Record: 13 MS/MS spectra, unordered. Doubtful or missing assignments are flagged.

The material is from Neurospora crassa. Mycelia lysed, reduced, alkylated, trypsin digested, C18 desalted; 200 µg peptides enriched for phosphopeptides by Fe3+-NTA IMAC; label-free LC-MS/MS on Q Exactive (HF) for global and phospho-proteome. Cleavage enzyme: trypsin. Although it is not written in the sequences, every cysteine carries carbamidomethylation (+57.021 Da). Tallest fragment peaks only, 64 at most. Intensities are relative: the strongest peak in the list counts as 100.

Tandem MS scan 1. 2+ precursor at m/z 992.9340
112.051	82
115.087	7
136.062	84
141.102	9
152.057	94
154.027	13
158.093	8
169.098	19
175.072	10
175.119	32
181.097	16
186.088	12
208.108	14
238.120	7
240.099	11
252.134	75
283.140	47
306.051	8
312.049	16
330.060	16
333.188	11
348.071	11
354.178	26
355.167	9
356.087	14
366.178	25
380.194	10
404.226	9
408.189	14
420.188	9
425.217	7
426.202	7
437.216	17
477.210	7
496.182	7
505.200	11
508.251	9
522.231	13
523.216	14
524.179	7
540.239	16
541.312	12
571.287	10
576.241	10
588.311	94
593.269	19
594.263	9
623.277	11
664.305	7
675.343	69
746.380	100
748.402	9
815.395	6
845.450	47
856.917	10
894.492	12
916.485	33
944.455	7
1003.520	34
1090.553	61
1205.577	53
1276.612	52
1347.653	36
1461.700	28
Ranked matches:
1. SST[Phospho]PANAADSSAVASPSASAR (0.95)
Precursor mass error: -0.0 ppm; Bonds covered: 16 of 20; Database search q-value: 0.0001; Protein match: RRM domain-containing protein (NCU03435, Q1K5B7); Taxon: Neurospora crassa; Observed mass: 1983.853 Da
Ion assignments: y1 +R (175.119), y3 +SA (333.188), y4 +A (404.226), y6 +PS (588.311), y7 +S (675.343), y8 +A (746.380), y9 +V (845.450), y10 +A (916.485), y11 +S (1003.520), y12 +S (1090.553), y13 +D (1205.577), y14 +A (1276.612), y15 +A (1347.653), y16 +N (1461.700), y18²⁺ +PA (815.395), b2 +SS (175.072), b3 +T[Phospho] (356.087), b5 +PA (524.179), y1-NH3 (158.093), y6-NH3 (571.287), y19-H3PO4²⁺ (856.917), b5-H3PO4 (426.202), b6-H3PO4 (540.239), a5 (496.182), int(PA-CO) (141.102), int(PA) (169.098), int(AN) (186.088), int(PAN) (283.140), int(PANA) (354.178), int(PANAA) (425.217)

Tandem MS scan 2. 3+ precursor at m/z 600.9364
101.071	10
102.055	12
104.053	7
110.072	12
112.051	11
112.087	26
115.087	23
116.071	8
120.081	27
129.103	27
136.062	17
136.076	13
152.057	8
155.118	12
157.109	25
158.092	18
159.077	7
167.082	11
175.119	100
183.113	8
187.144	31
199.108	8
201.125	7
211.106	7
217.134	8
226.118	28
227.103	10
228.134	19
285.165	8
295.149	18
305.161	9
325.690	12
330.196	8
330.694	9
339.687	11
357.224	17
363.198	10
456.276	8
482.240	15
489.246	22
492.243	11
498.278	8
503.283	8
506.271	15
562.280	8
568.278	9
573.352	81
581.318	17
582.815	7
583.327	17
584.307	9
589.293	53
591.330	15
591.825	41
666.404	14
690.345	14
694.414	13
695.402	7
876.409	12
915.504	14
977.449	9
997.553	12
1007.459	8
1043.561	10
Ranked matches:
1. S[Phospho]GSRKPMTGETPETSR (0.55)
2. SGS[Phospho]RKPMTGETPETSR (0.40)
Protein match: non-specific serine/threonine protein kinase (ck-1a, V5IQ40); Taxon: Neurospora crassa; Observed mass: 1799.787 Da
Ion assignments, taking the likeliest candidate: y1 +R (175.119), y3 +TS (363.198), y4 +E (492.243), y5 +P (589.293), y5²⁺ (295.149), y6 +T (690.345), y8 +GE (876.409), y9 +T (977.449), y1-H2O (157.109), y1-NH3 (158.092), b5-H3PO4 (498.278), parent-H3PO4³⁺ (568.278), E immonium (102.055), M immonium (104.053), R-NH3 immonium (112.087)

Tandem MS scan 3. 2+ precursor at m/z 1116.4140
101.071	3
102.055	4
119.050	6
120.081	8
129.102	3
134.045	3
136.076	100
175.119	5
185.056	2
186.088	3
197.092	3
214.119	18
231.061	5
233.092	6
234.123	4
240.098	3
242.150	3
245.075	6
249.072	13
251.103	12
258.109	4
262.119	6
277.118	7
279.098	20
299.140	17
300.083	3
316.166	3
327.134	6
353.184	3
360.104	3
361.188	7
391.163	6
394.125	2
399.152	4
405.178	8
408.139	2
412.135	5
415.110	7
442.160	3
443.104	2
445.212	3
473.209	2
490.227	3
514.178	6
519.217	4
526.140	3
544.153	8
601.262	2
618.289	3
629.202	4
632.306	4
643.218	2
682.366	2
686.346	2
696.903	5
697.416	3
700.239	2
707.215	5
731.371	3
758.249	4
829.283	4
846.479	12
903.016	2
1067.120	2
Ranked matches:
1. VNFEQLADVS[Phospho]DDDEYYDD (0.80)
2. VNFEQLADVSDDDEY[Phospho]YDD (0.05)
Protein match: Eukaryotic release factor 1 (NCU00410, Q1K5S6); Taxon: Neurospora crassa; Observed mass: 2230.813 Da
Ion assignments, taking the likeliest candidate: y1 +D (134.045), y2 +D (249.072), y3 +Y (412.135), b2 +VN (214.119), b3 +F (361.188), b4 +E (490.227), b5 +Q (618.289), b6 +L (731.371), y2-H2O (231.061), y3-H2O (394.125), b2-NH3 (197.092), b5-NH3 (601.262), int(NF-CO) (234.123), int(EQ-H2O) (240.098), int(QL) (242.150), int(DE) (245.075), int(YD-CO) (251.103), int(EQ) (258.109), int(NF) (262.119), int(FE) (277.118), int(YD) (279.098), int(YY-CO) (299.140), int(YY) (327.134), int(DDE) (360.104), int(NFE) (391.163), int(FEQ) (405.178), int(DEY) (408.139), int(YYD) (442.160), int(NFEQ) (519.217), Q immonium (101.071), E immonium (102.055), F immonium (120.081), Y immonium (136.076)

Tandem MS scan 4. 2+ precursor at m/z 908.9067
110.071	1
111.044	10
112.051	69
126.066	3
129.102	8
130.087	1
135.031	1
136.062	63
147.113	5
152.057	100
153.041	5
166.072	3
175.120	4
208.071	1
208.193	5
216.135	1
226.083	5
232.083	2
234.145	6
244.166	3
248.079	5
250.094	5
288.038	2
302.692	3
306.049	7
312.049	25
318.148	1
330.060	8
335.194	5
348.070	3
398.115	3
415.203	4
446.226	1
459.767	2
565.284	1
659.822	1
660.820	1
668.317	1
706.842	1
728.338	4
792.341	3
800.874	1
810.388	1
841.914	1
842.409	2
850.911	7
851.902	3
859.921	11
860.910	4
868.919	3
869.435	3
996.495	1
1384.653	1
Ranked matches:
1. NSGRPSS[Phospho]VTGASATETSK (0.45)
2. NSGRPS[Phospho]SVTGASATETSK (0.20)
3. NSGRPSSVT[Phospho]GASATETSK (0.20)
4. something unlisted (0.15)
Protein match: TBC domain-containing protein (NCU03330, Q1K4P9); Taxon: Neurospora crassa; Observed mass: 1815.799 Da
Ion assignments, taking the likeliest candidate: y1 +K (147.113), y2 +S (234.145), y3 +T (335.194), y5 +TE (565.284), b4 (415.203), b16²⁺ (792.341), y1-H2O (129.102), y1-NH3 (130.087), y2-H2O (216.135), y4-H2O (446.226), b7-H3PO4 (668.317), b11-H3PO4 (996.495), b15-H3PO4 (1384.653), parent-H3PO4²⁺ (859.921)

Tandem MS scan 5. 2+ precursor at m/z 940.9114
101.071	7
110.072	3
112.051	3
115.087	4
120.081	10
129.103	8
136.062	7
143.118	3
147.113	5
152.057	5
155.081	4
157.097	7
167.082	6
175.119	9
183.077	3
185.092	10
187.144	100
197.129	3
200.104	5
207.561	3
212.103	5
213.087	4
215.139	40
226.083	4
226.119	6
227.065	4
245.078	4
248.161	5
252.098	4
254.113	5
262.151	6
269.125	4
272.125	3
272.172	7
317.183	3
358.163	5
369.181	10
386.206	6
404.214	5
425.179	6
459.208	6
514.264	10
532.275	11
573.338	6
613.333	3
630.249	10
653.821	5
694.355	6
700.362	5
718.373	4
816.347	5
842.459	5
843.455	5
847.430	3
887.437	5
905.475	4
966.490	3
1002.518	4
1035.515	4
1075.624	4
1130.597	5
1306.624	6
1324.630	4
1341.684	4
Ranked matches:
1. TLEDPSSSTFSVGASS[Phospho]TK (0.60)
2. TLEDPSSSTFSVGAS[Phospho]STK (0.35)
Protein match: SNF2-family ATP dependent chromatin remodeling factor snf21 (crf3-1, Q7RYI6); Taxon: Neurospora crassa; Observed mass: 1879.808 Da
Ion assignments, taking the likeliest candidate: y1 +K (147.113), y2 +T (248.161), y6 (630.249), y8 +SV (816.347), b2 +TL (215.139), b4 +ED (459.208), y1-H2O (129.103), y3-H3PO4 (317.183), y4-H3PO4 (404.214), y6-H3PO4 (532.275), y8-H3PO4 (718.373), y10-H3PO4 (966.490), y14-H3PO4 (1324.630), b2-H2O (197.129), a2 (187.144), int(VG) (157.097), int(PS-H2O) (167.082), int(PS) (185.092), int(DP) (213.087), int(ED-H2O) (227.065), int(ED) (245.078), int(PSS-H2O) (254.113), int(PSS) (272.125), int(LED) (358.163), F immonium (120.081)

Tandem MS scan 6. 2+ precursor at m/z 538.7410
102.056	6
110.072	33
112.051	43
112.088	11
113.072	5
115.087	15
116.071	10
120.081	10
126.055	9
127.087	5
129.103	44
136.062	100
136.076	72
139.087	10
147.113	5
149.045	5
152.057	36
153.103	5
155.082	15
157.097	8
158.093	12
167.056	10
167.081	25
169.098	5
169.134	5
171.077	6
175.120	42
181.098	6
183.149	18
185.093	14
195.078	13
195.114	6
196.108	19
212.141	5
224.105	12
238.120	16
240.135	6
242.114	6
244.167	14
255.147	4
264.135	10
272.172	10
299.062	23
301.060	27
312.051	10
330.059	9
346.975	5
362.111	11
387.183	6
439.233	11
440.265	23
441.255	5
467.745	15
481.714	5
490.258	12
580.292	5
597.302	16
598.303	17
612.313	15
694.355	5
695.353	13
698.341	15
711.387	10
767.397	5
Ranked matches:
1. TS[Phospho]PVGSHSPK (0.80)
2. T[Phospho]SPVGSHSPK (0.05)
Protein match: Mannose-1-phosphate guanyltransferase (NCU03548, Q1K4M0); Taxon: Neurospora crassa; Observed mass: 1075.467 Da
Ion assignments, taking the likeliest candidate: y1 +K (147.113), y2 +P (244.167), y6 (612.313), y7 +V (711.387), y1-H2O (129.103), y7-NH3 (694.355), y9-H3PO4²⁺ (439.233), b2-H3PO4 (171.077), H immonium (110.072)

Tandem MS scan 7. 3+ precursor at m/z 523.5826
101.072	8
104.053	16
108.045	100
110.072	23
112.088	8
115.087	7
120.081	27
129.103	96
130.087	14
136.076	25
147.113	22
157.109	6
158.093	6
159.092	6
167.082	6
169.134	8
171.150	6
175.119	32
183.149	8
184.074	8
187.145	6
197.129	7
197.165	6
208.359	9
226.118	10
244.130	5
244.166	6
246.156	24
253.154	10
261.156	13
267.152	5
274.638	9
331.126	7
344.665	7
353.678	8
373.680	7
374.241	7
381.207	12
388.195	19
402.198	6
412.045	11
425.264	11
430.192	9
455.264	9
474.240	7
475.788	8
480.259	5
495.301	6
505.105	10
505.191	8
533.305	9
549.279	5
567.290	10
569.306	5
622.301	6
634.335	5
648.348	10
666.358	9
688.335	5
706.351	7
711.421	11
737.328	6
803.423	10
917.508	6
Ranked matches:
1. RHAS[Phospho]NASVVSFSAR (0.70)
2. RHASNAS[Phospho]VVSFSAR (0.30)
Protein match: PNPLA domain-containing protein (NCU04670, V5ILW7); Taxon: Neurospora crassa; Observed mass: 1567.726 Da
Ion assignments, taking the likeliest candidate: y1 +R (175.119), y2 +A (246.156), y4 +FS (480.259), y5 +S (567.290), y6 +V (666.358), y1-H2O (157.109), y1-NH3 (158.093), y5-H2O (549.279), y6-H2O (648.348), b5-H3PO4²⁺ (274.638), H immonium (110.072), R-NH3 immonium (112.088), F immonium (120.081)

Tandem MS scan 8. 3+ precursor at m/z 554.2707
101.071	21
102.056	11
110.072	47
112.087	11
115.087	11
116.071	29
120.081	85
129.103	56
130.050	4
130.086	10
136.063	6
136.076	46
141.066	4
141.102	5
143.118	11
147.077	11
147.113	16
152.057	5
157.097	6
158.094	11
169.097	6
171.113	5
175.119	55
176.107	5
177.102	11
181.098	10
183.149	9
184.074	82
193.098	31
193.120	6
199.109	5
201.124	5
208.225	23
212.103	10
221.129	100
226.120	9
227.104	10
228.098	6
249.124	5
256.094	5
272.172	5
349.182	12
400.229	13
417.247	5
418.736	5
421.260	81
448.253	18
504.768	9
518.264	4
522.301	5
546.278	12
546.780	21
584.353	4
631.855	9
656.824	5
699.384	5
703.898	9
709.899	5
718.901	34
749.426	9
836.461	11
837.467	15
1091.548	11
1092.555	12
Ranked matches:
1. KKFDPETS[Phospho]SIVSSR (0.35)
2. KKFDPETSS[Phospho]IVSSR (0.35)
3. KKFDPET[Phospho]SSIVSSR (0.20)
Protein match: Vacuolar morphogenesis protein AvaB (NCU01539, F5HBK9); Taxon: Neurospora crassa; Observed mass: 1659.790 Da
Ion assignments, taking the likeliest candidate: y1 +R (175.119), y3 +SS (349.182), y4 +V (448.253), b2²⁺ +KK (129.103), b11²⁺ (656.824), y1-NH3 (158.094), E immonium (102.056), R-NH3 immonium (112.087), F immonium (120.081)

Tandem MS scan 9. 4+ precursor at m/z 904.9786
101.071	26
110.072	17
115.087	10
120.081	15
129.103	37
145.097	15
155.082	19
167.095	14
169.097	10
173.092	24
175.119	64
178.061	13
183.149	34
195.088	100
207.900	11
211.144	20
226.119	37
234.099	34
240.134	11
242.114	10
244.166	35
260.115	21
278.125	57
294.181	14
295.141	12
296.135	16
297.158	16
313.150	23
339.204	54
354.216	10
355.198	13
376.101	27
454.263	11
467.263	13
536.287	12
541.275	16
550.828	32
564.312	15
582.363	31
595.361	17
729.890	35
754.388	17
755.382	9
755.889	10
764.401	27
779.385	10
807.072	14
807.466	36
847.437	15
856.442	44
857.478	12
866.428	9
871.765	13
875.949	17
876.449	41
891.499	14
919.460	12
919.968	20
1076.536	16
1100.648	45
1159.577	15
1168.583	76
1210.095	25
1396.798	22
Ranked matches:
1. ATASPS[Phospho]PLSHTPIQSAPIQQKPAQPPVPQPIQPK (0.15)
2. ATASPSPLSHT[Phospho]PIQSAPIQQKPAQPPVPQPIQPK (0.15)
3. ATAS[Phospho]PSPLSHTPIQSAPIQQKPAQPPVPQPIQPK (0.15)
4. ATASPSPLS[Phospho]HTPIQSAPIQQKPAQPPVPQPIQPK (0.05)
5. something unlisted (0.50)
Observed mass: 3615.885 Da
Ion assignments, taking the likeliest candidate: y2 +PK (244.166), y5 +PIQ (582.363), y7 +PQ (807.466), y10 +PPV (1100.648), y10²⁺ (550.828), y13 +PAQ (1396.798), b2 +AT (173.092), b22²⁺ (1159.577), y1-H2O (129.103), y3-H2O (354.216), y3-NH3 (355.198), b2-H2O (155.082), b3-H2O (226.119), b4-H2O (313.150), a2 (145.097), int(PPV) (294.181), int(PAQ) (297.158), int(PIQ) (339.204), int(PIQQ) (467.263), int(PLSHT) (536.287), int(PQPIQ) (564.312), int(PIQQK) (595.361), Q immonium (101.071), H immonium (110.072)

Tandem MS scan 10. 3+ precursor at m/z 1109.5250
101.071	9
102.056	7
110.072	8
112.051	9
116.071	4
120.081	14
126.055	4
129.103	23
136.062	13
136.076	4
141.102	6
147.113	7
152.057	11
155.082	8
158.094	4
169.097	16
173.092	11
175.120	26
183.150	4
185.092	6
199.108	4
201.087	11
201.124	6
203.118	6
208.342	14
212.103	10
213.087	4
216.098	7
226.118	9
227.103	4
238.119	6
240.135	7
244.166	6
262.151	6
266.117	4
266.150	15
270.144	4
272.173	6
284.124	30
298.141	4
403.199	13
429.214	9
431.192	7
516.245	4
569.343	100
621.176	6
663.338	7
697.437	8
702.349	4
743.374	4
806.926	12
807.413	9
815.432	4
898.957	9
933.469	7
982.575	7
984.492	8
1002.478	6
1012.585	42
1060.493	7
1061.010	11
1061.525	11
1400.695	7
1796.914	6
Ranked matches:
1. AETFPPAYSAGVSAT[Phospho]PSPSSESNNSLKPPLSR (0.25)
2. AETFPPAYSAGVS[Phospho]ATPSPSSESNNSLKPPLSR (0.10)
3. AETFPPAYS[Phospho]AGVSATPSPSSESNNSLKPPLSR (0.10)
4. AET[Phospho]FPPAYSAGVSATPSPSSESNNSLKPPLSR (0.10)
5. something unlisted (0.45)
Observed mass: 3325.553 Da
Ion assignments, taking the likeliest candidate: y1 +R (175.120), y2 +S (262.151), y5 +PPL (569.343), y6 +K (697.437), y15²⁺ (806.926), y17 +PS (1796.914), y17²⁺ (898.957), b2 +AE (201.087), y1-NH3 (158.094), b3-H2O (284.124), b4-H2O (431.192), a2 (173.092), int(SAG) (216.098), int(PPA) (266.150), int(PPAY) (429.214), int(PPAYS) (516.245), E immonium (102.056), F immonium (120.081), Y immonium (136.076)

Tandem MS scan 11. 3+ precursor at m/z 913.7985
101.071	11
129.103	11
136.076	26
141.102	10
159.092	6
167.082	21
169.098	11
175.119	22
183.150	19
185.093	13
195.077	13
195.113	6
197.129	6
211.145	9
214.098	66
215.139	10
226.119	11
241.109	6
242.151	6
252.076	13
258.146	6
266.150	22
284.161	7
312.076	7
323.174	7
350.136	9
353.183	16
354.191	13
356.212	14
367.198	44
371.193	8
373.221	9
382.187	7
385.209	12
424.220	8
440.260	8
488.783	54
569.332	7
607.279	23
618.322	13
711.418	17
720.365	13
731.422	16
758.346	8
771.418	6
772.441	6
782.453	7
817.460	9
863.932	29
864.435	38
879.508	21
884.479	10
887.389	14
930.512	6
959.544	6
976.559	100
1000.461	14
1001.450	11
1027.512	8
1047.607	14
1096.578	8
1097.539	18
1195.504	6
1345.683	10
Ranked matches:
1. YS[Phospho]PTQQAEPIPSVTLAPPAPIQPTR (0.70)
2. YSPT[Phospho]QQAEPIPSVTLAPPAPIQPTR (0.15)
Protein match: Nrm1 (NCU04927, Q7S3U0); Taxon: Neurospora crassa; Observed mass: 2738.374 Da
Ion assignments, taking the likeliest candidate: y1 +R (175.119), y3 +PT (373.221), y6 +PIQ (711.418), y6²⁺ (356.212), y7 +A (782.453), y8 +P (879.508), y8²⁺ (440.260), y9 +P (976.559), y9²⁺ (488.783), y10 +A (1047.607), b10 (1195.504), y9-NH3 (959.544), b7-H3PO4 (758.346), b8-H3PO4 (887.389), b10-H3PO4 (1097.539), int(APP) (266.150), int(PSV) (284.161), int(PSVT) (385.209), int(PSVTLA) (569.332), Q immonium (101.071), Y immonium (136.076)

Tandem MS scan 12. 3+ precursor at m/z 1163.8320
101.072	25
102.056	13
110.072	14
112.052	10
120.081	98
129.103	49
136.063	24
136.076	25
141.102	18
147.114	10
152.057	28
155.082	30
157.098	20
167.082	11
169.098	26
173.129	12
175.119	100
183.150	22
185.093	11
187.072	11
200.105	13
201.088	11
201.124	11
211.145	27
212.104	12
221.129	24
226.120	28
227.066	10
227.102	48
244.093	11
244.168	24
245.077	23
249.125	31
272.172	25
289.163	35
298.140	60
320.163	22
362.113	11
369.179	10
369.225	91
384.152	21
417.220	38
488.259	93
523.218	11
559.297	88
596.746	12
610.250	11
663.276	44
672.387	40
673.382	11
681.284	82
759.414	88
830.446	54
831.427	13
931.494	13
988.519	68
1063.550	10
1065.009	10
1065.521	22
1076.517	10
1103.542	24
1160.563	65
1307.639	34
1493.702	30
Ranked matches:
1. S[Phospho]SSTGPEAPLTEAEDEDSIGEFGDGTASLAAQNR (0.25)
2. SSS[Phospho]TGPEAPLTEAEDEDSIGEFGDGTASLAAQNR (0.20)
3. SS[Phospho]STGPEAPLTEAEDEDSIGEFGDGTASLAAQNR (0.15)
4. SSST[Phospho]GPEAPLTEAEDEDSIGEFGDGTASLAAQNR (0.15)
5. something unlisted (0.25)
Observed mass: 3488.474 Da
Ion assignments, taking the likeliest candidate: y1 +R (175.119), y2 +N (289.163), y3 +Q (417.220), y4 +A (488.259), y5 +A (559.297), y6 +L (672.387), y7 +S (759.414), y8 +A (830.446), y9 +T (931.494), y10 +G (988.519), y11 +D (1103.542), y12 +G (1160.563), y13 +F (1307.639), y15 +GE (1493.702), b3-H3PO4 (244.093), int(AP-CO) (141.102), int(GP) (155.082), int(AP) (169.098), int(SI-CO) (173.129), int(PL-CO) (183.150), int(GE) (187.072), int(AQ) (200.105), int(EA) (201.088), int(SI) (201.124), int(PL) (211.145), int(ED-H2O) (227.066), int(PE) (227.102), int(ED) (245.077), int(PEA) (298.140), Q immonium (101.072), E immonium (102.056), F immonium (120.081)

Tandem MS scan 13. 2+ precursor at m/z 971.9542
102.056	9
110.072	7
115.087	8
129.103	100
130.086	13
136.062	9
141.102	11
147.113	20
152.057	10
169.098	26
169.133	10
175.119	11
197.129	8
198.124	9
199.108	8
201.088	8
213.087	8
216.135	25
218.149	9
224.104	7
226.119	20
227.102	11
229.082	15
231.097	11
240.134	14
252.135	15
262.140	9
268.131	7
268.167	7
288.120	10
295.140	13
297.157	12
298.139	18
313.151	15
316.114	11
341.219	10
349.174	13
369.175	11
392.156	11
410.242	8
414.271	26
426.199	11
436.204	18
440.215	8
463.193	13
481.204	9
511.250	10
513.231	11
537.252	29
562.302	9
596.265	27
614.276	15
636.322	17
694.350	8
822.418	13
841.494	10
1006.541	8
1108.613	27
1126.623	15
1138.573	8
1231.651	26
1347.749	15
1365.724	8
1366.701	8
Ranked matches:
1. [Acetyl]-ADSKST[Phospho]PQALSVVTSSDK (0.50)
2. [Acetyl]-ADSKS[Phospho]TPQALSVVTSSDK (0.45)
Protein match: Uncharacterized protein (NCU01283, V5IMD1); Taxon: Neurospora crassa; Observed mass: 1941.894 Da
Ion assignments, taking the likeliest candidate: y1 +K (147.113), y2 +D (262.140), y3 +S (349.174), y4 +S (436.204), y5 +T (537.252), y6 +V (636.322), y8 +SV (822.418), y10 +AL (1006.541), y12 +PQ (1231.651), b2 +[Acetyl]-AD (229.082), b3 +S (316.114), y1-H2O (129.103), y1-NH3 (130.086), b4-H2O (426.199), b5-H2O (513.231), b6-H3PO4 (614.276), a2 (201.088), a3 (288.120), int(PQA) (297.157), int(PQAL) (410.242)